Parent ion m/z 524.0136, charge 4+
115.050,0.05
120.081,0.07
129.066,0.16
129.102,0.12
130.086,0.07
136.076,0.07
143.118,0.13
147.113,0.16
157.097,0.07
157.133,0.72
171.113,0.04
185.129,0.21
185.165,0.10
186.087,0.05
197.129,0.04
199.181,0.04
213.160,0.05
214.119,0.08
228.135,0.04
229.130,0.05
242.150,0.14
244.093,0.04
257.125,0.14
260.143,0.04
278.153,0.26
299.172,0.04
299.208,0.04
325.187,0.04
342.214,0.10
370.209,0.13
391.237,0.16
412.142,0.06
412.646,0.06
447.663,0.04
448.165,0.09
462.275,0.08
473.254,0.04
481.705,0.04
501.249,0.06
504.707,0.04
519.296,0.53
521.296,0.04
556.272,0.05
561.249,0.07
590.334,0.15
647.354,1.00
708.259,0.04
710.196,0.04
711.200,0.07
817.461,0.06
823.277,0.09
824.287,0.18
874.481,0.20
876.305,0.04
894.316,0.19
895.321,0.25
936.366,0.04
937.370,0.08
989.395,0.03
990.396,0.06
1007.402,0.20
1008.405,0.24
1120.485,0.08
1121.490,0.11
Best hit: ALGGEQVDAILVGGIGAGALMK with an iron(III) ion in place of three protons (+52.911 Da) (unlocalised)
Probability correct: 0.90
Protein match: Diguanylate cyclase (GQ588_12120, A0A857DJ63)
Protein's organism: Dehalobacter restrictus
Measured neutral mass: 2092.025 Da
Peak annotations: 115.050 int. GG, 129.066 int. GA, 129.102 y1-H2O, 130.086 y1-NH3, 143.118 int. LG-CO, 147.113 y1, 157.097 int. VG, 157.133 a2, 171.113 int. LG, 185.129 b2, 185.165 int. LV-CO, 186.087 int. GAG, 213.160 int. LV, 214.119 int. VGG, 228.135 int. QV, 242.150 b3, 244.093 int. GGE, 257.125 int. GAGA, 260.143 y2-H2O, 278.153 y2, 299.172 b4, 391.237 y3, 462.275 y4, 519.296 y5, 556.272 b6, 590.334 y6, 647.354 y7, 817.461 y9, 823.277 b8, 874.481 y10, 876.305 b9-H2O, 894.316 b9, 989.395 b10-H2O, 1007.402 b10, 1008.405 b10 iso1, 1120.485 b11, 1121.490 b11 iso1

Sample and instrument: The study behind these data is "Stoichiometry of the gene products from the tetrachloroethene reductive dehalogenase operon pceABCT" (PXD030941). Biological source: Dehalobacter restrictus. Protease used: trypsin. Measured on Orbitrap Exploris 480 (HCD).